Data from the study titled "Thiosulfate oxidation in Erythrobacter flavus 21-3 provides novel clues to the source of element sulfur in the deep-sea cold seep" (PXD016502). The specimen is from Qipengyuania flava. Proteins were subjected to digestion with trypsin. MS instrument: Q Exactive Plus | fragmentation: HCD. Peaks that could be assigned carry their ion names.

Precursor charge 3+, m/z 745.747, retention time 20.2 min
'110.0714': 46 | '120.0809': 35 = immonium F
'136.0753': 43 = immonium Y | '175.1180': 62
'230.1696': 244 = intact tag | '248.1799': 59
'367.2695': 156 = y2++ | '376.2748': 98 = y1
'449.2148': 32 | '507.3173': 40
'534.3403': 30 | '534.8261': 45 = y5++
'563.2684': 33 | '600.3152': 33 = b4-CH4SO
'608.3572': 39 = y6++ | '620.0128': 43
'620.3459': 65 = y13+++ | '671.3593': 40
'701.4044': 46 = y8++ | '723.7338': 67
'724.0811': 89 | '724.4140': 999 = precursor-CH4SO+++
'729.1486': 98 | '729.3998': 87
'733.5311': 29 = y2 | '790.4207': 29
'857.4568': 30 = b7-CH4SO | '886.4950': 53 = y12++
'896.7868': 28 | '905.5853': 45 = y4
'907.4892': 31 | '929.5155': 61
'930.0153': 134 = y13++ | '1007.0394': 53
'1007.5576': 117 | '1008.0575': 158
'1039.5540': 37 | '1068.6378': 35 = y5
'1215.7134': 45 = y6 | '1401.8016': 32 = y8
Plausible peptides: {"(tmt)-M(ox)SAEAVSVFYGDK(tmt)K(tmt)": 0.99}
Chemical formula: C92[13C]12H166N19[15N]3O29S | Calculated monoisotopic mass: 2234.2225 Da | Matched intensity: 64% | Bonds covered: 8 of 13 | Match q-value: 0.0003 | Protein match: Phosphate ABC transporter ATP-binding protein (pstB, A0A222EUY9) | Protein's organism: Qipengyuania flava | Measured neutral mass: 2234.219 Da | Residues the ladder does not order: A3-V6, S7-V8, G11-D12